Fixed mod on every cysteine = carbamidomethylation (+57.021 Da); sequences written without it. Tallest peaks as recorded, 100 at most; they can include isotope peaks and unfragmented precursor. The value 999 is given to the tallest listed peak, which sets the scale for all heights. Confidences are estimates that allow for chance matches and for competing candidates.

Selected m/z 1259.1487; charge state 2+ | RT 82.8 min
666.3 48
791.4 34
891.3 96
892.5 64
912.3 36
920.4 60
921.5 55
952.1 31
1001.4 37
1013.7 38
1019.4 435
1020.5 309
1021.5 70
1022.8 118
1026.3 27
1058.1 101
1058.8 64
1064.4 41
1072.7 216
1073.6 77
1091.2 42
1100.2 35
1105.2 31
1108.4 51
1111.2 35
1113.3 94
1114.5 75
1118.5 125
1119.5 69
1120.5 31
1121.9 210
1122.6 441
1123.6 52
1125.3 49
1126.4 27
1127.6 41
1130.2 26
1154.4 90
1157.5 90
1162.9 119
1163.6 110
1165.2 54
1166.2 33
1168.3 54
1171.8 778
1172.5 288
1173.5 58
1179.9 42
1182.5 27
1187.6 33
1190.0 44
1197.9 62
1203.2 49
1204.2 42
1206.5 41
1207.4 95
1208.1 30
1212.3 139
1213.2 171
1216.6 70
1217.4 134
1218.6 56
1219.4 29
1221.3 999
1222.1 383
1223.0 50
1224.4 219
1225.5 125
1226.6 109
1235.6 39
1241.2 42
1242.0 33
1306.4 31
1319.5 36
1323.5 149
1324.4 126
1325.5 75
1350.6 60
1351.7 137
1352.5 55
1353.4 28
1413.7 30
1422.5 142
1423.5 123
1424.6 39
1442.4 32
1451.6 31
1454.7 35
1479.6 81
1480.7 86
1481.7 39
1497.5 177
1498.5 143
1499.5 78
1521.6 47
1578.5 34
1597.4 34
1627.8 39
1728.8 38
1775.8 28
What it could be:
  KGPAPLNLEVPAYEFTSDDVVVVG isolated at M+1 [40%]
Fragment ions: 791.4 [b8]; 920.4 [b9]; 1019.4 [b10]; 1020.5 [b10 iso1]; 1072.7 [b20++]; 1171.8 [b22++]; 1187.6 [b12]; 1221.3 [b23++]; 1350.6 [b13]; 1479.6 [b14 or y14-H2O]; 1497.5 [y14]; 1498.5 [y14 iso1]

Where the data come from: Proteins were cut into peptides with trypsin. These are CID spectra. Fragment tolerance: 0.5 m/z.